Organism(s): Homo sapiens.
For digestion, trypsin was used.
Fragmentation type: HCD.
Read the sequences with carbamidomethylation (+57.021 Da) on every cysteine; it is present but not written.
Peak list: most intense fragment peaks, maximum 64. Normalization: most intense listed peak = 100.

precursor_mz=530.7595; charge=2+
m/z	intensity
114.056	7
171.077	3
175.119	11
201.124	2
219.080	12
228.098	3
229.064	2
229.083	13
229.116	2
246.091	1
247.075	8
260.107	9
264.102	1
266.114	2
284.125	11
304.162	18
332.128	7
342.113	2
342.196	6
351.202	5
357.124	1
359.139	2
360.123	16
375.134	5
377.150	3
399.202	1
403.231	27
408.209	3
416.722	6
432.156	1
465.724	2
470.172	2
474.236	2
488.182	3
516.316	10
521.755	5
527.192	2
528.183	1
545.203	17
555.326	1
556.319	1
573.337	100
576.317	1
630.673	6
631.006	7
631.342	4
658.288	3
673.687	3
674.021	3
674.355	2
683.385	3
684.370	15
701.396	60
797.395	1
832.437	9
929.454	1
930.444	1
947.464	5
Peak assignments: 175.119 is y1; 246.091 is internal NM; 260.107 is internal MQ; 304.162 is y2; 342.196 is y6-H2O^2; 351.202 is y6^2; 403.231 is y3; 408.209 is y7-NH3^2; 416.722 is y7^2; 516.316 is y4; 521.755 is precursor-H2O^2; 555.326 is y5-H2O; 573.337 is y5; 683.385 is y6-H2O; 684.370 is y6-NH3; 701.396 is y6; 832.437 is y7; 929.454 is y8-NH3
Proposed sequence: [Carbamyl]-ANMQGLVER
P(correct): 0.90
Competing matches: none
Mods: carbamylation on the N-terminus | Precursor mass error: -8.2 ppm | Matched intensity: 63% | Protein: Adenylyl cyclase-associated protein 2 (CAP2, P40123) | Residues: 2-10 | Species: Homo sapiens | Observed mass: 1059.504 Da